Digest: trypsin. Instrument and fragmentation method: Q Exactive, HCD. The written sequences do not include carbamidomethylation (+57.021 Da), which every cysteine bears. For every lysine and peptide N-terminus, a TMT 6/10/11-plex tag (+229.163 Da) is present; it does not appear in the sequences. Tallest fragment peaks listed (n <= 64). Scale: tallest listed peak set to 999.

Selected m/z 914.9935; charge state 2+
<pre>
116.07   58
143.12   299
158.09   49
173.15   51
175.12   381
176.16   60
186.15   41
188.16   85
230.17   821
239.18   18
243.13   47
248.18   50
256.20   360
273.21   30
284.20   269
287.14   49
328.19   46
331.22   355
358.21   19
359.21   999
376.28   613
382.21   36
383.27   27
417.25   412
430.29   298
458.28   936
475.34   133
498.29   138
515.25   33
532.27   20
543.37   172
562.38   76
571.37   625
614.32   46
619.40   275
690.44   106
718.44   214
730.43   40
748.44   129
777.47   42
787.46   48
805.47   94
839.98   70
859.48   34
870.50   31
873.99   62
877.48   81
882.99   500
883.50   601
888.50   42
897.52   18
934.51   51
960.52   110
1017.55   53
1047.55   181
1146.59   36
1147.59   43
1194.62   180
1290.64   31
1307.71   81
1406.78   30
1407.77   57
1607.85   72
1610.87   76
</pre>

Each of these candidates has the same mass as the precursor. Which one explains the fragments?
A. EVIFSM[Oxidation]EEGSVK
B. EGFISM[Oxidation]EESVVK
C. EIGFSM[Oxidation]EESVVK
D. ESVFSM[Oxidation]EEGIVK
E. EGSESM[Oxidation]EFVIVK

Which one? A, EVIFSM[Oxidation]EEGSVK. Counting the matched b and y ions gives 11 for A, 3 for B, 3 for C, 3 for D and 3 for E.

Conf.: almost certain
Fragment assignments: {"230.17": "tag ion", "331.22": "a1", "359.21": "b1", "376.28": "y1", "430.29": "a2", "458.28": "b2", "475.34": "y2", "543.37": "a3", "562.38": "y3", "571.37": "b3", "619.40": "y4", "690.44": "a4", "718.44": "b4", "730.43": "y5-H2O", "748.44": "y5", "777.47": "a5", "787.46": "b5-H2O", "805.47": "b5", "859.48": "y6-H2O", "877.48": "y6", "882.99": "precursor-CH4SO++", "883.50": "precursor-CH4SO++ isotope", "888.50": "b6-CH4SO", "960.52": "y7-CH4SO", "1017.55": "b7-CH4SO", "1047.55": "y8-CH4SO", "1146.59": "b8-CH4SO", "1147.59": "b8-CH4SO isotope", "1194.62": "y9-CH4SO", "1290.64": "b10-CH4SO", "1307.71": "y10-CH4SO", "1406.78": "y11-CH4SO"}